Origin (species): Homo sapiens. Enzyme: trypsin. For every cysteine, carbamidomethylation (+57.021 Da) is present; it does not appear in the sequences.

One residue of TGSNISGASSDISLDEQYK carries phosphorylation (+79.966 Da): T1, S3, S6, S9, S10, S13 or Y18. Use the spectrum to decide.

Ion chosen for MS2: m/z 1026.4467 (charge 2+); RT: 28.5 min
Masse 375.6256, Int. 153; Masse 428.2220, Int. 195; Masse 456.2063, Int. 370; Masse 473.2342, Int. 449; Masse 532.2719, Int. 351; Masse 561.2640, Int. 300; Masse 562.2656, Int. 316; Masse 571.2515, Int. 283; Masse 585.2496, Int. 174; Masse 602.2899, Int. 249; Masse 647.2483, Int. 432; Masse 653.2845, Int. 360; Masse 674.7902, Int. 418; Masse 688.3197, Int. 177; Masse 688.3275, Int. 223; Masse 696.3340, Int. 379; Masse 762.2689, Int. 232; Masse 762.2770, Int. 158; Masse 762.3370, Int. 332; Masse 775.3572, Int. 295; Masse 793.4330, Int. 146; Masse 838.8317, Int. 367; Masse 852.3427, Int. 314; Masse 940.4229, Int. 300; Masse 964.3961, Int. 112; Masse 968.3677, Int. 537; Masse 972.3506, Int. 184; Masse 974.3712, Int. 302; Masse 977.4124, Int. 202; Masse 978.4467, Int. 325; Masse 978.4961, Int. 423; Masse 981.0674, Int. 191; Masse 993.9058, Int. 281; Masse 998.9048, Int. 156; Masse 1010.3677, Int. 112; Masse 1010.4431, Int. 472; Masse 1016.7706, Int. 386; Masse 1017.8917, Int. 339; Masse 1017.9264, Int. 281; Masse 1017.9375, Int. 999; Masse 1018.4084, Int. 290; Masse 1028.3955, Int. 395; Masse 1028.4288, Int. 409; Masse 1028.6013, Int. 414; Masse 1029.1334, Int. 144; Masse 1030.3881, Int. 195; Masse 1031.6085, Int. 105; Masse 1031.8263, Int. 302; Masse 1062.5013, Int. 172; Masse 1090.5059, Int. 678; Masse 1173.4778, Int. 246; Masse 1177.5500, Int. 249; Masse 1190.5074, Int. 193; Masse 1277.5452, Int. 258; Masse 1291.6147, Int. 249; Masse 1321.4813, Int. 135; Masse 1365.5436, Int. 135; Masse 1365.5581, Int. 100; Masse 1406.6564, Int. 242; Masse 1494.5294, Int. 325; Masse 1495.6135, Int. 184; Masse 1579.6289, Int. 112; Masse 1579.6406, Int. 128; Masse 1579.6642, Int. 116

Take y4 at 647.2483, y5 at 762.2689 and b13 at 1177.5500: this evidence fits Y18 and not S13. Evidence: y4 at 647.2483, b12 at 1090.5059 and b13 at 1177.5500. Fits Y18. Does not fit S10. Y18 fits y4 at 647.2483, b9 at 775.3572 and b12 at 1090.5059; the alternative, S9, fails to. Localized to Y18: TGSNISGASSDISLDEQY(ph)K.

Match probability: 0.99
Assignments:
1090.51 → b12
473.23 → b5
647.25 → y4
456.21 → b5-NH3
775.36 → b9
1017.93 → precursor-NH3^2
1277.55 → y10
1177.55 → b13
1173.48 → y9-NH3
762.27 → y5
688.33 → b8
977.41 → b11
1190.51 → y9
1062.50 → a12
1579.64 → y14